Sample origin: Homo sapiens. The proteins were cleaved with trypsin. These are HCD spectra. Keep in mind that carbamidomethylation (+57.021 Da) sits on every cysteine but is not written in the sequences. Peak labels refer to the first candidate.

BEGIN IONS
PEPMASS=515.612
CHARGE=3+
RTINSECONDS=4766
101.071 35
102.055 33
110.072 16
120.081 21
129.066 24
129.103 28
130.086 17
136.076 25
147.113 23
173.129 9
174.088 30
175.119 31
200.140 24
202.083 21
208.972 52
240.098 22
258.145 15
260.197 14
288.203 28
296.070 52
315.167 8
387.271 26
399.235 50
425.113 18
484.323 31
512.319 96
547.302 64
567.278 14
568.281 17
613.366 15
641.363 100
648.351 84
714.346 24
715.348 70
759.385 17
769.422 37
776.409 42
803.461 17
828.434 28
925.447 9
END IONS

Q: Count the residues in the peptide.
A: A total of 12 residues.

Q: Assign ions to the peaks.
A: y1 = 175.12; y2 = 288.20; y3 = 387.27; y4 = 547.30; y5 = 648.35; y6 = 776.41; b3 = 399.24; b4 = 512.32; b5 = 641.36; b6 = 769.42; y6-NH3 = 759.39; a4 = 484.32; a5 = 613.37; imm. Q = 101.07; imm. E = 102.06

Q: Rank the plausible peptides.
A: RELLEQQTCVLR (confidence 99%)

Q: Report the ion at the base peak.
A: That peak, m/z 641.363, is b5: the first 5 residues (RELLE), charge 1+.

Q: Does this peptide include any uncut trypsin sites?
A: 1, after R1.

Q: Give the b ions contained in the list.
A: b3, b4, b5 and b6.

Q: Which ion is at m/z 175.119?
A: The ion observed at m/z 175.119 is y1. It represents the last residue (R), charge 1+.